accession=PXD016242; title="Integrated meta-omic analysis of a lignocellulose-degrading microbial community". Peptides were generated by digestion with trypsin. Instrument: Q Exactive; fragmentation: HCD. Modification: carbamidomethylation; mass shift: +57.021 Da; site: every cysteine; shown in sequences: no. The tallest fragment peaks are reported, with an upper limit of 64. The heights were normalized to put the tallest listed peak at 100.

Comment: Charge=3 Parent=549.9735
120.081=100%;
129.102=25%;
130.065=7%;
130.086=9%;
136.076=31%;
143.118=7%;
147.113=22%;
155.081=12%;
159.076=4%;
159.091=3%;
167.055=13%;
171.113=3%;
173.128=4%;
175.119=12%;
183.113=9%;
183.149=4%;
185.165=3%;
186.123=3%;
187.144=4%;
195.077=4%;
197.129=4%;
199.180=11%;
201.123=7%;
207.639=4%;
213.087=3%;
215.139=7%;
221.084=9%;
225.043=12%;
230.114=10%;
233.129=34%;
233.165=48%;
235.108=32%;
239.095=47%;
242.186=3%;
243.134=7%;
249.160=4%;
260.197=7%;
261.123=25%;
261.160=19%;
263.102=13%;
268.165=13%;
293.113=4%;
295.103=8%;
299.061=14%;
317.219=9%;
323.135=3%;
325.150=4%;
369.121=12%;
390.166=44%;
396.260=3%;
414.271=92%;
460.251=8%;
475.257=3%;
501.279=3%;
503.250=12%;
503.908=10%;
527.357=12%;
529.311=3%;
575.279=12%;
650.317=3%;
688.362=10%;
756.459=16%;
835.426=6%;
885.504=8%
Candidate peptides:
* LFPYEIETQIPGLK (prob. 0.99)
Molecular formula: C79H122N16O22
Calculated mass: 1646.8920 Da
Share of listed intensity explained: 66%
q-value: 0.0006
Protein match: Oligopeptide transporter, OPT family (COPRO5265_1262, B5Y9W7)
Order not shown by the fragments: L1-F2, P3-E5, T8-Q9
Explained peaks:
120.081=100% immonium F;
129.102=25% y1-18;
130.065=7% unassigned;
130.086=9% y1-17;
136.076=31% immonium Y;
143.118=7% internal GL-28;
147.113=22% y1;
155.081=12% internal PG;
159.076=4% unassigned;
159.091=3% unassigned;
167.055=13% unassigned;
171.113=3% internal GL;
173.128=4% unassigned;
175.119=12% unassigned;
183.113=9% unassigned;
183.149=4% unassigned;
185.165=3% unassigned;
186.123=3% unassigned;
187.144=4% unassigned;
195.077=4% unassigned;
197.129=4% unassigned;
199.180=11% unassigned;
201.123=7% unassigned;
207.639=4% y4^2;
213.087=3% unassigned;
215.139=7% internal EI-28;
221.084=9% unassigned;
225.043=12% unassigned;
230.114=10% internal TQ;
233.129=34% internal PY-28;
233.165=48% a2;
235.108=32% unassigned;
239.095=47% unassigned;
242.186=3% y2-18;
243.134=7% internal EI;
249.160=4% unassigned;
260.197=7% y2;
261.123=25% internal PY;
261.160=19% b2;
263.102=13% unassigned;
268.165=13% internal IPG;
293.113=4% internal YE;
295.103=8% unassigned;
299.061=14% unassigned;
317.219=9% y3;
323.135=3% unassigned;
325.150=4% unassigned;
369.121=12% unassigned;
390.166=44% internal PYE;
396.260=3% y4-18;
414.271=92% y4;
460.251=8% unassigned;
475.257=3% unassigned;
501.279=3% unassigned;
503.250=12% internal PYEI;
503.908=10% unassigned;
527.357=12% y5;
529.311=3% unassigned;
575.279=12% unassigned;
650.317=3% b5;
688.362=10% unassigned;
756.459=16% y7;
835.426=6% unassigned;
885.504=8% y8